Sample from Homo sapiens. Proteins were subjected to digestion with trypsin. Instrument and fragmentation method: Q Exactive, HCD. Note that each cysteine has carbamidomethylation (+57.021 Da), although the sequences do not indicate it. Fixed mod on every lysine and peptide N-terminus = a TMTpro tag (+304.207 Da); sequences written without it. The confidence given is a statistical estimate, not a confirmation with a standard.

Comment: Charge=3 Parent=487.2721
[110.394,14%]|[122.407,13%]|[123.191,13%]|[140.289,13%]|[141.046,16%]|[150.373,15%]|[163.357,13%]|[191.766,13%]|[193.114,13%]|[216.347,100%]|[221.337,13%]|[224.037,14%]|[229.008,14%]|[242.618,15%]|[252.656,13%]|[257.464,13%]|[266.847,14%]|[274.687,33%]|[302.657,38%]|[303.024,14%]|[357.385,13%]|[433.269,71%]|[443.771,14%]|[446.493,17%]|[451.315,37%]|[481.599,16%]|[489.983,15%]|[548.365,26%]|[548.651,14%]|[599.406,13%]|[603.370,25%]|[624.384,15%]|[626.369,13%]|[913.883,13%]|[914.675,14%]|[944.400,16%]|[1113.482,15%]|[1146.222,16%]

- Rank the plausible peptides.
  QLGAGT[Phospho]PK
Estimated probability: 98%

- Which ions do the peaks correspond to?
  451.315 y1 +K, 548.365 y2 +P, 274.687 y2²⁺, 433.269 b1 +Q, 603.370 b3 +LG, 481.599 p-NH3³⁺

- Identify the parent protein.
  SEC14-like protein 2 (SEC14L2, O76054), residues 396 to 403.

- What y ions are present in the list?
  y1 and y2.